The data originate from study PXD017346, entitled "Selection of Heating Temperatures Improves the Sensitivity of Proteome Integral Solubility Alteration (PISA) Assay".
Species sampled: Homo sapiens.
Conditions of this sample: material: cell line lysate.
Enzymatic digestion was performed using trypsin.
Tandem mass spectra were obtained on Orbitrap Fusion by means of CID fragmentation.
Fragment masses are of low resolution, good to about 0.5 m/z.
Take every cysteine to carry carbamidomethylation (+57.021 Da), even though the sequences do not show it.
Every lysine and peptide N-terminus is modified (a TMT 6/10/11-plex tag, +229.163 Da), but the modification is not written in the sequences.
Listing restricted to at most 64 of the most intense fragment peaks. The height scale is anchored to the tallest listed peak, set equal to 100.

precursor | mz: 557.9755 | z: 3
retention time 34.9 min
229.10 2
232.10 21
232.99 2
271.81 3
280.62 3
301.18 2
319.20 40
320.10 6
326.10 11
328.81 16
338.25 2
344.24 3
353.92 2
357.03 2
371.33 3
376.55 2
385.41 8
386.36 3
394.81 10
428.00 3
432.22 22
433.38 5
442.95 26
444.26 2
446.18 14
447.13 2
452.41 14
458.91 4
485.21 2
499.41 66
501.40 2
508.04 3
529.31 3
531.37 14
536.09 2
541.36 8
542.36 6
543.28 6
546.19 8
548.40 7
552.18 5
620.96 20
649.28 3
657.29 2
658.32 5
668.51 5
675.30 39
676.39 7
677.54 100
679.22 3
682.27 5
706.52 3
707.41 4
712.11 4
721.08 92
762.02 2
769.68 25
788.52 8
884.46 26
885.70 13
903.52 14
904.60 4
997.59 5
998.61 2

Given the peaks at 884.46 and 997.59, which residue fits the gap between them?
Measured gap 113.13 versus residue mass 113.08: a match to leucine or isoleucine (L/I).

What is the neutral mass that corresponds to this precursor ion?
Multiplying (m/z − 1.00728) by 3 gives a neutral mass of 1670.905 Da.

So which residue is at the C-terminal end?
Arginine, i.e. R.

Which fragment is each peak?
232.10 [y2 +GR]; 319.20 [y3 +S]; 432.22 [y4 +L]; 675.30 [y6 +DQ]; 788.52 [y7 +I]; 394.81 [y7++]; 903.52 [y8 +D]; 452.41 [y8++]; 446.18 [b2 +ES]; 328.81 [b4++ +LP]; 884.46 [b6 +ID]; 442.95 [b6++]; 997.59 [b7 +I]; 499.41 [b7++]; 620.96 [b9++ +DQ]; 677.54 [b10++ +L]; 721.08 [b11++ +S]; 658.32 [y6-NH3]; 541.36 [b3-H2O]; 531.37 [a3]; 433.38 [y4 isotope]; 447.13 [b2 isotope]; 676.39 [y6 isotope]; 904.60 [y8 isotope]; 998.61 [b7 isotope]

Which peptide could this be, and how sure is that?
ESLPIDIDQLSGR
Conf.: almost certain
Close rivals: nothing close

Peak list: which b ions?
b2, b4, b6, b7, b9, b10 and b11.